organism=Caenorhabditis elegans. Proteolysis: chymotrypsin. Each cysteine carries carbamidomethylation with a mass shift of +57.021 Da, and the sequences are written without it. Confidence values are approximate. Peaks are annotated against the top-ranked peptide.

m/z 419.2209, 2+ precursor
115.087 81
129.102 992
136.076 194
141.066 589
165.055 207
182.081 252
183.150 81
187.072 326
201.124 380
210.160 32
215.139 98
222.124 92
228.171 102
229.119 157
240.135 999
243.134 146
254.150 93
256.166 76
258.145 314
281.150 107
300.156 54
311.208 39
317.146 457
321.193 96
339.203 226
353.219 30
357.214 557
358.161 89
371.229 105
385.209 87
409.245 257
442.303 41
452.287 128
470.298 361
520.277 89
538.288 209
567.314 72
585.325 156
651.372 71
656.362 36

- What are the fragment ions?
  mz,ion
136.076,immonium Y
182.081,y1
187.072,b2
281.150,y2
300.156,b3
409.245,y3
520.277,y4-H2O
538.288,y4
651.372,y5
656.362,b6

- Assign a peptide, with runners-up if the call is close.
  ADIEKVY, near certain, 98%

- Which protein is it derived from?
  Large ribosomal subunit protein uL4 (rpl-4, O02056), residues 177 to 183.

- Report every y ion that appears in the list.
  y1, y2, y3, y4 and y5.

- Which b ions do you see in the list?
  b2, b3 and b6.